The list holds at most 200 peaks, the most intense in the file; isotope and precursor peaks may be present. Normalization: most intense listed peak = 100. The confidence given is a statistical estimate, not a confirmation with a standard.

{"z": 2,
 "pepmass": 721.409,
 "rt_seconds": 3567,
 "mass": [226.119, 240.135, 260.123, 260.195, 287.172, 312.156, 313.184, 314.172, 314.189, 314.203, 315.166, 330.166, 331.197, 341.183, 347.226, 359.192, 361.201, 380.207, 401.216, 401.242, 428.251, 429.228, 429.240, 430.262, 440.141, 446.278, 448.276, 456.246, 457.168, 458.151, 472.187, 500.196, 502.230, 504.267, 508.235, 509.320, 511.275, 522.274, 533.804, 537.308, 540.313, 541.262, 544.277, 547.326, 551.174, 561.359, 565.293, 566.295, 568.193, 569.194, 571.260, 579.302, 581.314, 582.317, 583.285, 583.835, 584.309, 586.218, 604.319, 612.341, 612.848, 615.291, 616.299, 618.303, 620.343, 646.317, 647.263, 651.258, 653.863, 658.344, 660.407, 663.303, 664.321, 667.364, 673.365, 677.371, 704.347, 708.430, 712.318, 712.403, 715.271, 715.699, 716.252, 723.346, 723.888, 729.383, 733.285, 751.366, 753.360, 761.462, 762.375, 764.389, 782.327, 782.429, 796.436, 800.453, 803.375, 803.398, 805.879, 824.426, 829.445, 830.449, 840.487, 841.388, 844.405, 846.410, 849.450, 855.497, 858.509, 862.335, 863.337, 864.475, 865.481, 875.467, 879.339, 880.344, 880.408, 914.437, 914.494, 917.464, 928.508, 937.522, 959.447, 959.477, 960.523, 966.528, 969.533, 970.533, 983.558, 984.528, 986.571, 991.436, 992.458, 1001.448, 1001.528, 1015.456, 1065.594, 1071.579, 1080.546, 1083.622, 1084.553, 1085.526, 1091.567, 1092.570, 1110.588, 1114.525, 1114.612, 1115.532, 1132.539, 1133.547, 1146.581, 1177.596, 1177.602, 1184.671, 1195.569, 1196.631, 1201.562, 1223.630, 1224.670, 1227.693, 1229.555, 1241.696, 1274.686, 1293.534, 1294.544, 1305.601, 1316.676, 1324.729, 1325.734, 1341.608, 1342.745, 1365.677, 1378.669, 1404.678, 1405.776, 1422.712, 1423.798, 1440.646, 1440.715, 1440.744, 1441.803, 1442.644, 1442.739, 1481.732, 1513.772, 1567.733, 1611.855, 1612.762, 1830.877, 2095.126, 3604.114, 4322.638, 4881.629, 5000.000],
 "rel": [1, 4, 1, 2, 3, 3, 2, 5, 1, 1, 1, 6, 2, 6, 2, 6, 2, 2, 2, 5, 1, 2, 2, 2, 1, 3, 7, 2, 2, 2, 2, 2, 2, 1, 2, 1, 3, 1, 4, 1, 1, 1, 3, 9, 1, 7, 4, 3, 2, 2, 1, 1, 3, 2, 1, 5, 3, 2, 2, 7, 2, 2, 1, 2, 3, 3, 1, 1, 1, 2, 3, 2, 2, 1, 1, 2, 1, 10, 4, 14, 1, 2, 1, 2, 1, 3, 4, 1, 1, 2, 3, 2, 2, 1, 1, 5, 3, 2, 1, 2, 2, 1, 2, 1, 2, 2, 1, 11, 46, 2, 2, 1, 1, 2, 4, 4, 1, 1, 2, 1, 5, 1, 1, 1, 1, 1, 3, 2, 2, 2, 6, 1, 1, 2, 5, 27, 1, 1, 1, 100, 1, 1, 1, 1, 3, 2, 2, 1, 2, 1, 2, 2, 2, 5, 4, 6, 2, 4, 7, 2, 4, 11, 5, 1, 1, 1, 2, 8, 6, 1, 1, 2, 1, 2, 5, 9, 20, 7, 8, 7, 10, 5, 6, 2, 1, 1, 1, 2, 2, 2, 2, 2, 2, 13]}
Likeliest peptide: VTGTPQPTLTWLK
Certainty: almost certain, 99%
PTMs: none
Elemental formula: C67H108N16O19
Intensity explained: 39%
Backbone bonds with an ion: 11 of 12
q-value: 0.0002
Fragment ions: 226.12 is int(PQ); 240.14 is b3-H2O; 260.12 is int(TGT); 260.20 is y2; 331.20 is a4; 341.18 is b4-H2O; 359.19 is b4; 428.25 is a5; 446.28 is y3; 456.25 is b5; 533.80 is y9-NH3++; 537.31 is int(PQPTL); 547.33 is y4; 583.84 is y10-H2O++; 584.31 is b6; 612.34 is y11-H2O++; 612.85 is y11-H2O++ isotope; 660.41 is y5; 712.40 is prec-H2O++; 761.46 is y6; 764.39 is b8-H2O; 858.51 is y7; 969.53 is y8-NH3; 970.53 is y8-NH3 isotope; 986.57 is y8; 1083.62 is y9; 1184.67 is y10; 1224.67 is y11-NH3; 1241.70 is y11; 1324.73 is y12-H2O; 1325.73 is y12-H2O isotope; 1342.75 is y12; 1441.80 is prec

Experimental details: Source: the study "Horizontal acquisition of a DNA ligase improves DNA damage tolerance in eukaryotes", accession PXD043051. The sample was taken from Adineta vaga. Experimental condition: material: whole animal soluble protein extract. The peptides result from digestion with trypsin. Mass spectrometer: timsTOF Pro.